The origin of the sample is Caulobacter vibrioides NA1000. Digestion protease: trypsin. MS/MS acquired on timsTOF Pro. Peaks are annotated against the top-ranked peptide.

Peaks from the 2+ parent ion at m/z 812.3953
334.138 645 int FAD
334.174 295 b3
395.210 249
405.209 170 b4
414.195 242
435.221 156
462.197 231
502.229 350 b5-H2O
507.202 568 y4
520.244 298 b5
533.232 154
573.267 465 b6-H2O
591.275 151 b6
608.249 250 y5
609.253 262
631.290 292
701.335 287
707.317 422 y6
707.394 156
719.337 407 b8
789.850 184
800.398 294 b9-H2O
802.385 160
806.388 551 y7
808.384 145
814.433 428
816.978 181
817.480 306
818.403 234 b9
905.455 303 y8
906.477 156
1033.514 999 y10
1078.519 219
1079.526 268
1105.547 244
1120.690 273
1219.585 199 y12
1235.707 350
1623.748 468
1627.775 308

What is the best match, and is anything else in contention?
SVFADAGAVVVTHYMG
Match probability: 0.99
Competing matches: n/a

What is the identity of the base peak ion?
m/z 1033.514: y10, the last 10 residues (GAVVVTHYMG), charge 1+.

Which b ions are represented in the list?
b3, b4, b5, b6, b8 and b9.

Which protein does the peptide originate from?
Large ribosomal subunit protein uL10 (rplJ, B8GZW1), residues 15 to 30.

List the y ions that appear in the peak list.
y4, y5, y6, y7, y8, y10 and y12.